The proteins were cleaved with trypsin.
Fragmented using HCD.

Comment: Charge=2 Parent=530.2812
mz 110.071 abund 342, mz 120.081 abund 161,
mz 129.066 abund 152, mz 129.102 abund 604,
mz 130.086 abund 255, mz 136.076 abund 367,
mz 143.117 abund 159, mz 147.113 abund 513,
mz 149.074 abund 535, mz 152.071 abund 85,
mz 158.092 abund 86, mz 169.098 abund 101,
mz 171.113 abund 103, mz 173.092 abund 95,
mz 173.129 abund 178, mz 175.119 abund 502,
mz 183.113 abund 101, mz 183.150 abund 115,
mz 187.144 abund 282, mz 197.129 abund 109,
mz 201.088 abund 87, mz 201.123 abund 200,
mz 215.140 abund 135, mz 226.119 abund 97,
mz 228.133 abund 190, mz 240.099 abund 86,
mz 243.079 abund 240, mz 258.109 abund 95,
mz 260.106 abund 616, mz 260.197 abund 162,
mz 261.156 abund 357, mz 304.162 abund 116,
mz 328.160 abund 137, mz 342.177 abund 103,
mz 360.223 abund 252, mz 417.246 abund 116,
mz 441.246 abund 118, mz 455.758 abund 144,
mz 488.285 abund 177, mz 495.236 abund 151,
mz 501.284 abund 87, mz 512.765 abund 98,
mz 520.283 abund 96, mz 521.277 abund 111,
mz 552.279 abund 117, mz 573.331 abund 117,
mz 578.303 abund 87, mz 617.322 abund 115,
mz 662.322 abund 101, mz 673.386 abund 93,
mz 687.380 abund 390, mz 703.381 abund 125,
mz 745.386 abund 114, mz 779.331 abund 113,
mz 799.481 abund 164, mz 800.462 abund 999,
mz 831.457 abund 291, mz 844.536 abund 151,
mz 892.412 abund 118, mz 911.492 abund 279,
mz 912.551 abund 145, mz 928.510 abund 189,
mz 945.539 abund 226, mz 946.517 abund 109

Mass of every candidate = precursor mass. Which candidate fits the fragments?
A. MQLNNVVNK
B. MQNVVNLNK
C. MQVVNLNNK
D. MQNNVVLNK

Option A: MQLNNVVNK. Per candidate, the matched b and y ions number 8 for A, 6 for B, 6 for C and 5 for D.

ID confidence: probable, 90%
Annotated peaks: 129.10 is y1-H2O, 130.09 is y1-NH3, 147.11 is y1, 243.08 is b2-NH3, 260.11 is b2, 261.16 is y2, 328.16 is NNV internal, 342.18 is LNN internal, 360.22 is y3, 441.25 is LNNV internal, 521.28 is parent-H2O++, 573.33 is y5, 687.38 is y6, 800.46 is y7, 911.49 is y8-NH3, 928.51 is y8